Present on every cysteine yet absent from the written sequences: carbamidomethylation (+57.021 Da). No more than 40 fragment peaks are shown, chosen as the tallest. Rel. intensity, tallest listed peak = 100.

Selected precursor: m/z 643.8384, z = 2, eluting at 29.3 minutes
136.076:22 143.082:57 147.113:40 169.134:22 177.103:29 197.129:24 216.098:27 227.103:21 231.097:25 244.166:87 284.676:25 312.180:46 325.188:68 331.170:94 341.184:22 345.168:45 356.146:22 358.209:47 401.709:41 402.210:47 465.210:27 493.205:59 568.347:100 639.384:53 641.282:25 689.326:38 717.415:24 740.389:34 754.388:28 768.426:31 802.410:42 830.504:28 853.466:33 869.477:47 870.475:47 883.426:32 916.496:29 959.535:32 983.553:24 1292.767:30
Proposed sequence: GFTQISETYLK
Probability correct: 90%
Modifications: none | Chemical formula: C59H91N13O19 | Error: +5.3 ppm | Share of listed intensity explained: 10% | Bonds covered: 3 of 10 | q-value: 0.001 | Stretches of unproven order: G1-Q4, S6-L10
Fragment annotation: 136.076 is imm Y, 147.113 is y1, 177.103 is a2, 740.389 is y6, 853.466 is y7
Further peaks fit a co-eluting peptide: AAPEEHPVLLTEAPLNPK [z=3] - 143.082 is b2, 244.166 is y2, 358.209 is y3, 568.347 is y5, 639.384 is y6, 768.426 is y7, 869.477 is y8

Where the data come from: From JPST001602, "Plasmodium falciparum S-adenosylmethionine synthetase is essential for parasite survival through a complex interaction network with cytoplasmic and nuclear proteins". Conditions of this sample: organism: Plasmodium falciparum; strain: NF54; extract: streptavidin pull-down of biotinylated proteins; method: nanoLC-MS/MS Orbitrap Exploris 480 DDA positive mode. The protease used was trypsin. Fragmentation by HCD.